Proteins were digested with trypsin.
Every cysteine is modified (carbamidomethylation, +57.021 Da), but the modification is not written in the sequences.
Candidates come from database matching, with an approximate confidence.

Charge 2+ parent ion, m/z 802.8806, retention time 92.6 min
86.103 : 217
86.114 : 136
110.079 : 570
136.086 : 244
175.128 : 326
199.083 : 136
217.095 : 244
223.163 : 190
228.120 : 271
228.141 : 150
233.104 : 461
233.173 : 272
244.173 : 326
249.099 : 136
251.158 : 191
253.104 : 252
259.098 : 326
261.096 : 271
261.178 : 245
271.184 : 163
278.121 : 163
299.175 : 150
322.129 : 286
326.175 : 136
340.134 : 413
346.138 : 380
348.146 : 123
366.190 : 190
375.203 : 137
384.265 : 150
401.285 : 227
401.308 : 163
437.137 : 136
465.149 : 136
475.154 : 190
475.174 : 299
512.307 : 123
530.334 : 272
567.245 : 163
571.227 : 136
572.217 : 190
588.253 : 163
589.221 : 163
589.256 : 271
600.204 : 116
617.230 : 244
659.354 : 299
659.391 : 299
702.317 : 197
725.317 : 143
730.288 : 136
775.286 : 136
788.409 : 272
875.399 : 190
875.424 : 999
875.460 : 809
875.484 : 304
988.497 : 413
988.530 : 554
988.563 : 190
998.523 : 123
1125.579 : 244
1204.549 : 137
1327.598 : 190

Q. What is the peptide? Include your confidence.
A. YNSDHISEEEIIR
Estimated probability: 0.99

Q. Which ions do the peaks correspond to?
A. 384.265 y3-17; 401.285 y3; 530.334 y4; 600.204 b5-17; 617.230 b5; 788.409 y6; 875.460 y7; 988.530 y8; 1125.579 y9